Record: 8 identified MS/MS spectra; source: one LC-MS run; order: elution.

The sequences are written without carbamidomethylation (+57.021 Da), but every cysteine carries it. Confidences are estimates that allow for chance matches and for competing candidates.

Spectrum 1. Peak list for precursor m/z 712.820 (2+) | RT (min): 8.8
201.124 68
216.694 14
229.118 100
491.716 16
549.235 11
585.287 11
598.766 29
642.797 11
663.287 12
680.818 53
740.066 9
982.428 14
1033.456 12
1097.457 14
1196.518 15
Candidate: VEVDSSDDRM(ox)QK
Match confidence: probable
Matched intensity: 88%
Taxon: Frankia alni
Observed mass: 1423.625 Da
Ions assigned: 229.118 is b_2 | 201.124 is a_2 | 680.818 is precursor-CH4SO++ | 598.766 is y_10++ | 491.716 is y_8++ | 1196.518 is y_10 | 982.428 is y_8 | 1097.457 is y_9 | 1033.456 is y_9-CH4SO | 663.287 is y_11++ | 549.235 is y_9++

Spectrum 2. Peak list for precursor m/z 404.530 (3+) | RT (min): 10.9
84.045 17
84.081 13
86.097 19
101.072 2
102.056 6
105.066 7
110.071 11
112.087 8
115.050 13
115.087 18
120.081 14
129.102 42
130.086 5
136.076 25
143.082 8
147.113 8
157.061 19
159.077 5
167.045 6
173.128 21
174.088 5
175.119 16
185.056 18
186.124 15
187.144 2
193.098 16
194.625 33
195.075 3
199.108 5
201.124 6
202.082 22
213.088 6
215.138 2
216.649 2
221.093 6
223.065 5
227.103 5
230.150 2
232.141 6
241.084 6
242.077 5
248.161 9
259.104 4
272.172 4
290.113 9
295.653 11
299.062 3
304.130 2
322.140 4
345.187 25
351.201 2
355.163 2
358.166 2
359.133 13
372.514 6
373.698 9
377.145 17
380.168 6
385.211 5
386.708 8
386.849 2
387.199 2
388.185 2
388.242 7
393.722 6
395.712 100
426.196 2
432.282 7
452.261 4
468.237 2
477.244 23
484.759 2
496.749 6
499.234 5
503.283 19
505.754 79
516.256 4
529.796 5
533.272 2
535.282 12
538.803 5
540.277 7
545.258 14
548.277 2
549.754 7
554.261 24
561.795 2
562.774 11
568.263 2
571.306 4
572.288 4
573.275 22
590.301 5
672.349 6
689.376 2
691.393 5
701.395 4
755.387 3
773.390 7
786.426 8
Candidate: SNGYTVSDRGR
Match confidence: confident
Matched intensity: 52%
Taxon: Frankia alni
Observed mass: 1210.568 Da
Ions assigned: 395.712 is y_7++ | 505.754 is y_9++ | 194.625 is y_3++ | 136.076 is immonium Y | 345.187 is y_6++ | 554.261 is y_10-NH3++ | 477.244 is y_8++ | 573.275 is y_5-NH3 | 202.082 is b_2 | 173.128 is internal TV-CO | 185.056 is b_2-NH3 | 175.119 is y_1 | 193.098 is internal GY-CO | 295.653 is y_5++ | 562.774 is y_10++ | 112.087 is immonium R-NH3 | 386.708 is y_7-H2O++ | 388.242 is y_3 | 773.390 is y_7-NH3 | 672.349 is y_6-NH3 | 232.141 is y_2 | 221.093 is internal GY | 496.749 is y_9-H2O++ | 201.124 is internal TV | 590.301 is y_5 | 174.088 is a_2 | 242.077 is b_3-NH3 | 572.288 is y_5-H2O | 322.140 is internal GYT | 259.104 is b_3 | 689.376 is y_6 | 468.237 is y_8-H2O++ | 387.199 is y_7-NH3++ | 304.130 is internal GYT-H2O

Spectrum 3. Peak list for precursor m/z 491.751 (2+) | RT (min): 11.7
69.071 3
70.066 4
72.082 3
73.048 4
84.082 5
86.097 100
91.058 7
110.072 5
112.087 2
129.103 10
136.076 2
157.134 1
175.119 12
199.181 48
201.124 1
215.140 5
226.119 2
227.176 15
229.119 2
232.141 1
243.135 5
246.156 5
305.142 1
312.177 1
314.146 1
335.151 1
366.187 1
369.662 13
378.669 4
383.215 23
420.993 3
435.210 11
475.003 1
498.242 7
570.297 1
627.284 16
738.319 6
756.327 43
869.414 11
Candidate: ILEEDHAR
Match confidence: confident
Matched intensity: 86%
Taxon: Frankia alni
Observed mass: 981.487 Da
Ions assigned: 86.097 is immonium L/I | 199.181 is a_2 | 756.327 is y_6 | 383.215 is y_3 | 627.284 is y_5 | 227.176 is b_2 | 369.662 is y_6-H2O++ | 175.119 is y_1 | 869.414 is y_7 | 435.210 is y_7++ | 498.242 is y_4 | 738.319 is y_6-H2O | 110.072 is immonium H | 246.156 is y_2 | 243.135 is internal LE | 215.140 is internal LE-CO | 378.669 is y_6++ | 112.087 is immonium R-NH3 | 366.187 is y_3-NH3 | 305.142 is y_5-H2O++ | 314.146 is y_5++

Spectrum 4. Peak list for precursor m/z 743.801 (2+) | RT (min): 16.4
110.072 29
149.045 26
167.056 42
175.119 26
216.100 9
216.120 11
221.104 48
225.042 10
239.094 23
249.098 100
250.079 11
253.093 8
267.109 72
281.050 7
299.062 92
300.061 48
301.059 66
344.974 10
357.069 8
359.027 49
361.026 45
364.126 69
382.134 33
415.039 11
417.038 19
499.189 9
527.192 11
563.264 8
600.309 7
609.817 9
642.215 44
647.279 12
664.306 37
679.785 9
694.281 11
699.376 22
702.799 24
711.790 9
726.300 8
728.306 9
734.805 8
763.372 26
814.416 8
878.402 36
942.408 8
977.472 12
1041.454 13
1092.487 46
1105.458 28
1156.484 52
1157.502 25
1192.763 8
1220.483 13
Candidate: EHDYDVTM(ox)M(ox)SAR
Match confidence: probable
Matched intensity: 44%
Taxon: Frankia alni
Observed mass: 1485.587 Da
Ions assigned: 249.098 is b_2-H2O | 267.109 is b_2 | 364.126 is b_3-H2O | 1156.484 is y_10-CH4SO | 642.215 is b_5-H2O | 664.306 is y_6-CH4SO | 878.402 is y_8-CH4SO | 382.134 is b_3 | 110.072 is immonium H | 1105.458 is y_9 | 175.119 is y_1 | 763.372 is y_7-CH4SO | 1220.483 is y_10 | 527.192 is b_4-H2O | 728.306 is y_6 | 734.805 is precursor-H2O++ | 942.408 is y_8 | 563.264 is y_5-CH4SO

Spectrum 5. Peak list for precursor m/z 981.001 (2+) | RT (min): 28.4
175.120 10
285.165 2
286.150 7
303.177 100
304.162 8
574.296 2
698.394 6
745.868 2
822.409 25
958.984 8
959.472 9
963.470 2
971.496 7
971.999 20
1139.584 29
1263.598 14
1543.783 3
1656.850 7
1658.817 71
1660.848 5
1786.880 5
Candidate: IAAGGTARPAGTDTFGVDQR
Match confidence: probable
Matched intensity: 87%
Taxon: Frankia alni
Observed mass: 1959.987 Da
Ions assigned: 303.177 is y_2 | 1658.817 is b_18 | 1139.584 is b_13 | 822.409 is y_7 | 971.999 is precursor-H2O++ | 1263.598 is y_12 | 175.120 is y_1 | 286.150 is y_2-NH3 | 698.394 is b_8 | 1786.880 is b_19 | 1543.783 is b_17 | 285.165 is y_2-H2O | 745.868 is y_14++ | 574.296 is y_5

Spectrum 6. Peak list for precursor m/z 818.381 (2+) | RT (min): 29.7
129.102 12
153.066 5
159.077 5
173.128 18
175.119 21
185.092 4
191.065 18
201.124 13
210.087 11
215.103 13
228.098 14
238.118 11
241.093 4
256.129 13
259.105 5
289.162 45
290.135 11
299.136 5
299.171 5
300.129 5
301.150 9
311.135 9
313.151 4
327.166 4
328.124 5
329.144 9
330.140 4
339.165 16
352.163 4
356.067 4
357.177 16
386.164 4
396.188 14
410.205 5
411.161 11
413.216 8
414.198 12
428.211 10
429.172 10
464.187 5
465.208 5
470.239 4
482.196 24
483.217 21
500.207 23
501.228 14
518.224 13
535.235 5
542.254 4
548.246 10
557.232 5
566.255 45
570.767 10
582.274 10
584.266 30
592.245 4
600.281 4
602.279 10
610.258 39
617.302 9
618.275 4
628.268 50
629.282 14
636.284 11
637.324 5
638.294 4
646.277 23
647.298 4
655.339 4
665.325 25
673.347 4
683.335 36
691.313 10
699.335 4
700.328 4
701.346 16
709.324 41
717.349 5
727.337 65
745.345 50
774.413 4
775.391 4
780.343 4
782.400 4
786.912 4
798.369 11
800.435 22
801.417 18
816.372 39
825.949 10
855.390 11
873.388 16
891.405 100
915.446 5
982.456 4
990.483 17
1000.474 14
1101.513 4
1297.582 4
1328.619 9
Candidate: GGSGSTAGAVPSATGSTVDG
Match confidence: probable
Matched intensity: 40%
Taxon: Frankia alni
Observed mass: 1634.747 Da
Ions assigned: 891.405 is y_10 | 727.337 is b_10-H2O | 628.268 is b_9-H2O | 745.345 is b_10 | 500.207 is b_7-H2O | 646.277 is b_9 | 191.065 is y_2 | 990.483 is y_11 | 873.388 is y_10-H2O | 357.177 is internal PSAT | 501.228 is internal PSATGS | 1000.474 is b_13 | 256.129 is internal PSA | 518.224 is b_7 | 414.198 is internal PSATG | 636.284 is y_7 | 238.118 is internal PSA-H2O | 290.135 is y_3 | 429.172 is b_6-H2O | 1328.619 is b_17-H2O | 301.150 is internal TAGA | 717.349 is a_10 | 299.171 is internal AGAV | 535.235 is y_6 | 328.124 is b_5-H2O | 259.105 is b_4 | 557.232 is b_8-H2O | 1101.513 is b_14 | 241.093 is b_4-H2O | 618.275 is y_7-H2O | 982.456 is b_13-H2O

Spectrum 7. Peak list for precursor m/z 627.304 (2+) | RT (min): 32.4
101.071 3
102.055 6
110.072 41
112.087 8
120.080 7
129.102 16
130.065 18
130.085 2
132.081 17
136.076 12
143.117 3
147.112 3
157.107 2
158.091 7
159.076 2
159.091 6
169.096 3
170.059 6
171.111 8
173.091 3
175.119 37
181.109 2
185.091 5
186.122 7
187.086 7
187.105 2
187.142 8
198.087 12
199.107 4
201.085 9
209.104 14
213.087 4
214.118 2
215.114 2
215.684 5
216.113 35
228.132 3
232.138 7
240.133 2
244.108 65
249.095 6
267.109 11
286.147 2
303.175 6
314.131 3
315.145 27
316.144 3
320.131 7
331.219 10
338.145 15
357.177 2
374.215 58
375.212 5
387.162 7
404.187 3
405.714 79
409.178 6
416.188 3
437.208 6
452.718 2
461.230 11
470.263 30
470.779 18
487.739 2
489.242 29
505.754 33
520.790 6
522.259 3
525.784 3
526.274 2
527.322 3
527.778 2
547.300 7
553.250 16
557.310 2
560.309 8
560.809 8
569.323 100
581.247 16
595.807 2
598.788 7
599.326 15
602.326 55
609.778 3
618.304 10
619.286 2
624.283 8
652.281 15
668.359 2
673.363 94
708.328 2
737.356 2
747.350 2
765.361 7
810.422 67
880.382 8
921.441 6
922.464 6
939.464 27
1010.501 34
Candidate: GWAEHALDAAGR
Match confidence: confident
Matched intensity: 65%
Taxon: Frankia alni
Observed mass: 1252.593 Da
Ions assigned: 673.363 is y_7 | 405.714 is y_8++ | 810.422 is y_8 | 244.108 is b_2 | 374.215 is y_4 | 602.326 is y_6 | 110.072 is immonium H | 175.119 is y_1 | 216.113 is a_2 | 1010.501 is y_10 | 505.754 is y_10++ | 489.242 is y_5 | 315.145 is b_3 | 939.464 is y_9 | 581.247 is b_5 | 553.250 is a_5 | 652.281 is b_6 | 338.145 is internal AEH | 209.104 is internal HA | 461.230 is y_9-H2O++ | 267.109 is internal EH | 618.304 is precursor-H2O++ | 201.085 is internal AE | 112.087 is immonium R-NH3 | 598.788 is y_11++ | 158.091 is y_1-NH3 | 232.138 is y_2 | 765.361 is b_7 | 159.091 is immonium W | 102.055 is immonium E | 303.175 is y_3 | 173.091 is internal AE-CO | 215.114 is y_2-NH3 | 181.109 is internal HA-CO | 157.107 is y_1-H2O | 747.350 is b_7-H2O

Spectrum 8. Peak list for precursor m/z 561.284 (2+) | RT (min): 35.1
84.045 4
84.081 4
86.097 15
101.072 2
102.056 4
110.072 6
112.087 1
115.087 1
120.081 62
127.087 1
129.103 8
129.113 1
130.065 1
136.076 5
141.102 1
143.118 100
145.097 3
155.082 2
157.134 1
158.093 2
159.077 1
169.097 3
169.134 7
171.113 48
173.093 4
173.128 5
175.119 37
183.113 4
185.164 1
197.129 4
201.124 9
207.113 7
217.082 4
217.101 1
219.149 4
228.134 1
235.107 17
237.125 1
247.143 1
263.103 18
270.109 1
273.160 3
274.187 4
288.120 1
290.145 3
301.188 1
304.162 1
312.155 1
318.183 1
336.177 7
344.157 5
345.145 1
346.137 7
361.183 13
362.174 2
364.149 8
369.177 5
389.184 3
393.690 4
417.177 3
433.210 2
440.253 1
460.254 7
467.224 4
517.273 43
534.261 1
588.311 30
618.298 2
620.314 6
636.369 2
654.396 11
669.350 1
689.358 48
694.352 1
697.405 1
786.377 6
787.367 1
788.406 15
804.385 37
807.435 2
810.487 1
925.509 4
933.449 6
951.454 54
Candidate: AVFDTAGVADR
Match confidence: confident
Matched intensity: 78%
Taxon: Frankia alni
Observed mass: 1120.553 Da
Ions assigned: 143.118 is a_2 | 120.081 is immonium F | 951.454 is y_9 | 171.113 is b_2 | 689.358 is y_7 | 517.273 is y_5 | 175.119 is y_1 | 804.385 is y_8 | 588.311 is y_6 | 263.103 is internal FD | 235.107 is internal FD-CO | 361.183 is y_3 | 364.149 is internal FDT | 460.254 is y_4 | 336.177 is y_7-H2O++ | 346.137 is internal FDT-H2O | 786.377 is y_8-H2O | 933.449 is y_9-H2O | 344.157 is y_3-NH3 | 467.224 is y_9-H2O++ | 393.690 is y_8-H2O++ | 219.149 is internal VF-CO | 173.093 is internal TA | 217.082 is internal DT | 290.145 is y_2 | 145.097 is internal TA-CO | 155.082 is internal TA-H2O | 362.174 is internal VFD | 158.093 is y_1-NH3 | 433.210 is b_4 | 318.183 is b_3 | 247.143 is internal VF | 112.087 is immonium R-NH3 | 288.120 is internal DTA | 270.109 is internal DTA-H2O | 534.261 is b_5 | 129.113 is immonium R | 228.134 is internal AGV

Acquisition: Species: Frankia alni ACN14a. The sample: strain: ACN14a. enzyme=trypsin. What were the spectra measured on? Q Exactive.